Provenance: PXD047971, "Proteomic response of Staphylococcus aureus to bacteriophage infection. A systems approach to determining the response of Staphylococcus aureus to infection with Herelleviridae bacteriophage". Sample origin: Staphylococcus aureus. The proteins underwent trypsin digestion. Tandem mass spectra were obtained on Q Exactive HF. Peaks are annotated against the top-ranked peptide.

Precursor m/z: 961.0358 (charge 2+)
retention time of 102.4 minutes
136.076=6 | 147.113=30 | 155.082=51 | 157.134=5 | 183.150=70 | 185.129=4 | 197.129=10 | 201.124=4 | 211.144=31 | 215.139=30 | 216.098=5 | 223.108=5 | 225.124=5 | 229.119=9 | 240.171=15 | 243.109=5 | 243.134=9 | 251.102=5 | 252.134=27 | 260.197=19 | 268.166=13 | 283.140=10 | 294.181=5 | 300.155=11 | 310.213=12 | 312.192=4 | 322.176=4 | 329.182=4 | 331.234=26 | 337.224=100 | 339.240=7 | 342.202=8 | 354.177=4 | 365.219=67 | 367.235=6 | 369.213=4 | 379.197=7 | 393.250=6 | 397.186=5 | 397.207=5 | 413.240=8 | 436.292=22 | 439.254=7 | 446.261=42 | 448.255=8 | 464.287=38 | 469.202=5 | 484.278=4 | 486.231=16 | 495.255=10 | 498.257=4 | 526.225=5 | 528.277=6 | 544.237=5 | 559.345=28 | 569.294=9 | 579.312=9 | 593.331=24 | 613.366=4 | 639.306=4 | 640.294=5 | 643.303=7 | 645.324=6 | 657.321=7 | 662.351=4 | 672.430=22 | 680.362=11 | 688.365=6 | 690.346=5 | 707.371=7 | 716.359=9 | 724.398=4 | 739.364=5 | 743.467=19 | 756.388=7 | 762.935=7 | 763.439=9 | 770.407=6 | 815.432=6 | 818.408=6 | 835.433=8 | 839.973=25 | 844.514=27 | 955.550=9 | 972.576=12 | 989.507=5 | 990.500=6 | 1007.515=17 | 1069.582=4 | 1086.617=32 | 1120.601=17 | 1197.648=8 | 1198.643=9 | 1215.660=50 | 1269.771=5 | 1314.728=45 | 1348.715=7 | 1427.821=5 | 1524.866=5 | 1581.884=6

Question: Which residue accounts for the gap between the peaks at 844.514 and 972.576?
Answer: They sit 128.062 apart, and that matches glutamine (Q) (residue mass 128.059).

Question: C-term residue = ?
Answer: Lysine (K).

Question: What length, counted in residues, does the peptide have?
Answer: Peptide length = 18 residues.

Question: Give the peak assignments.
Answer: y1+ +K = 147.113, y2+ +L = 260.197, y3+ +A = 331.234, y4+ +D = 446.261, y5+ +I = 559.345, y6+ +L = 672.430, y7+ +A = 743.467, y8+ +T = 844.514, y9+ +Q = 972.576, y10+ +N = 1086.617, y11+ +E = 1215.660, y12+ +V = 1314.728, y13+ +I = 1427.821, y14+ +P = 1524.866, y14++ = 762.935, y15+ +G = 1581.884, y16++ +P = 839.973, b2+ +EL = 243.134, b4+ +PG = 397.207, y9-NH3+ = 955.550, y10-NH3+ = 1069.582, y11-H2O+ = 1197.648, y11-NH3+ = 1198.643, b2-H2O+ = 225.124, b3-H2O+ = 322.176, b4-H2O+ = 379.197, a2+ = 215.139, a3+ = 312.192, a4+ = 369.213, int PGP = 252.134, int LPG = 268.166, int IDA = 300.155, int PIV = 310.213, int IVE = 342.202, int LPGP = 365.219, int GPIV = 367.235, int ALID = 413.240, int PIVE = 439.254, int PGPIV = 464.287, int PGPIVE = 593.331, y14++ 13C = 763.439

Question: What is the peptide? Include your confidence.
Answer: ELPGPIVENQTALIDALK [99%]

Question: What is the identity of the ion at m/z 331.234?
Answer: The annotation at m/z 331.234 is y3+, which stands for the last 3 residues (ALK), charge 1+.

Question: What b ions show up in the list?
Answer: b2 and b4.